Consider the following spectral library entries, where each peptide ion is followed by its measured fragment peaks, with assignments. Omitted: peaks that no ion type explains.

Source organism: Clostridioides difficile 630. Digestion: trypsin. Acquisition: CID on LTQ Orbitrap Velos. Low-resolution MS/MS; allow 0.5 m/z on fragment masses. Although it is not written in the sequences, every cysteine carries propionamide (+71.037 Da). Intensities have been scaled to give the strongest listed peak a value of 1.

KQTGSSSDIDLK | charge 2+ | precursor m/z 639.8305
-----
260.2=0.23 (y_2)
330.3=0.11 (a_3)
461.3=0.28 (y_9^2)
488.4=0.17 (y_4)
603.4=0.11 (y_5)
631.1=1.00 (parent-H2O^2)
791.4=0.23 (b_8)
921.6=0.14 (y_9)
1019.5=0.70 (b_10)
1020.6=0.19 (b_10 iso1)
1022.6=0.42 (y_10)
1023.6=0.15 (y_10 iso1)
1132.6=0.18 (b_11)
1133.7=0.20 (y_11-NH3)
1150.6=0.15 (y_11)
-----
Certainty: 98%

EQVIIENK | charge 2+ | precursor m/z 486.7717
-----
240.1=0.08 (b_2-H2O)
258.2=0.03 (b_2)
261.2=0.08 (y_2)
339.2=0.32 (b_3-H2O)
357.2=0.03 (b_3)
358.3=0.03 (y_6^2)
372.3=0.06 (y_3-H2O)
373.4=0.02 (y_3-H2O iso1)
390.3=0.69 (y_3)
391.2=0.03 (y_3 iso1)
452.3=0.75 (b_4-H2O)
470.3=0.02 (b_4)
477.8=0.17 (parent-H2O^2)
503.3=1.00 (y_4)
504.3=0.07 (y_4 iso1)
565.4=0.61 (b_5-H2O)
583.4=0.03 (b_5)
616.5=0.35 (y_5)
617.4=0.04 (y_5 iso1)
694.4=0.05 (b_6-H2O)
712.4=0.02 (b_6)
715.5=0.20 (y_6)
716.6=0.02 (y_6 iso1)
-----
Certainty: 99%

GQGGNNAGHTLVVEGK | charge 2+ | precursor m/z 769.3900
-----
315.1=0.13 (y_3-H2O)
333.1=0.11 (y_3)
432.2=0.27 (y_4)
433.3=0.07 (y_4 iso1)
531.4=0.17 (y_5)
582.3=0.08 (b_7-NH3)
599.3=0.06 (b_7)
644.4=0.15 (y_6)
645.4=0.06 (y_6 iso1)
648.6=0.13 (y_13^2)
668.0=0.16 (b_14^2 or y_14-H2O^2)
677.0=0.72 (y_14^2)
745.4=0.22 (y_7)
760.6=1.00 (parent-H2O^2)
793.3=0.13 (b_9)
882.6=0.16 (y_8)
894.4=0.08 (b_10)
939.6=0.36 (y_9)
940.6=0.19 (y_9 iso1)
1007.5=0.15 (b_11)
1008.6=0.08 (b_11 iso1)
1010.6=0.18 (y_10)
1011.7=0.11 (y_10 iso1)
1089.7=0.10 (b_12-NH3)
1106.5=0.52 (b_12)
1107.5=0.23 (b_12 iso1)
1124.6=0.10 (y_11)
1188.6=0.07 (b_13-NH3)
1205.7=0.41 (b_13)
1206.7=0.22 (b_13 iso1)
1317.7=0.08 (b_14-NH3)
1334.8=0.33 (b_14 or y_14-H2O)
1352.8=0.10 (y_14)
-----
Certainty: 99%

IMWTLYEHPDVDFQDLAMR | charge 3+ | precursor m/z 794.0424
-----
490.4=0.02 (y_4)
645.4=0.02 (b_5)
654.1=0.03 (y_11^2)
713.1=0.15 (y_17^3)
722.4=0.03 (y_12^2)
733.4=0.02 (y_6)
778.0=0.04 (y_13-H2O^2)
868.7=0.26 (y_14^2)
880.5=0.02 (y_7)
888.7=0.02 (b_14^2)
925.3=0.12 (y_15^2)
975.8=0.25 (y_16^2)
995.5=0.02 (y_8)
1059.9=0.12 (y_17-H2O^2 or y_17-NH3^2)
1068.8=1.00 (y_17^2)
1306.8=0.02 (y_11)
-----
Certainty: 99%

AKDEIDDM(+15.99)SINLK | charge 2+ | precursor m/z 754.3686
-----
374.2=0.16 (y_3)
557.3=0.26 (b_5)
574.3=0.15 (y_5)
672.4=0.48 (b_6)
721.4=0.52 (y_6)
745.2=1.00 (parent-H2O^2)
787.3=0.48 (b_7)
836.4=0.46 (y_7)
837.4=0.20 (y_7 iso1)
951.5=0.82 (y_8)
952.5=0.39 (y_8 iso1)
1064.6=0.33 (y_9)
1065.5=0.20 (y_9 iso1)
1134.6=0.20 (b_10)
1193.6=0.22 (y_10)
1248.7=0.16 (b_11)
1308.6=0.61 (y_11)
1309.7=0.33 (y_11 iso1)
1361.7=0.18 (b_12)
1362.7=0.15 (b_12 iso1)
-----
Certainty: 99%

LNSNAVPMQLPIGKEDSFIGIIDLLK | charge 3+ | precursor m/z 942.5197
-----
582.3=0.04 (b_6-NH3)
583.3=0.01 (b_6-NH3 iso1)
599.4=0.03 (b_6)
771.6=0.03 (y_7)
774.8=0.03 (y_14^2)
879.8=0.10 (y_16^2)
1114.4=1.00 (y_20^2)
1164.0=0.18 (y_21^2)
1199.2=0.03 (y_22^2)
1256.5=0.05 (y_23^2)
1300.1=0.13 (y_24^2)
1362.6=0.03 (y_12)
-----
Certainty: 99%